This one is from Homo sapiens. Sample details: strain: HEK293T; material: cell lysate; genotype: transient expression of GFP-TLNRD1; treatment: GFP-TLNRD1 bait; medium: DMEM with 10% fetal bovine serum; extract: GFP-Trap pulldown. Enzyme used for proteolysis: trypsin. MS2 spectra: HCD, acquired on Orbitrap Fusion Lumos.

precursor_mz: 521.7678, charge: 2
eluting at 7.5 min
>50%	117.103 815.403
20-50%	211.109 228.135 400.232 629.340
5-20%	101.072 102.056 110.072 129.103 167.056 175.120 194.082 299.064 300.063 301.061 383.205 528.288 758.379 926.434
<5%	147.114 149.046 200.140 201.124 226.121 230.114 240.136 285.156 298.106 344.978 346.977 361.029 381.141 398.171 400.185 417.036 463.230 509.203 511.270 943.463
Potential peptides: {"VQGETQPQR": "99%"}
Mods: none
Calculated mass: 1041.5203 Da
Mass error: +0.7 ppm
Cleavages seen: 7 of 8
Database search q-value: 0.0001
Species: Homo sapiens
Matched peaks: 101.072 is immonium Q, 102.056 is immonium E, 175.120 is y1+, 200.140 is a2+, 211.109 is b2-NH3+, 226.121 is internal QP, 228.135 is b2+, 230.114 is internal TQ, 285.156 is b3+, 383.205 is y3-NH3+, 400.232 is y3+, 463.230 is y8-H2O++, 511.270 is y4-NH3+, 528.288 is y4+, 629.340 is y5+, 758.379 is y6+, 815.403 is y7+, 926.434 is y8-NH3+, 943.463 is y8+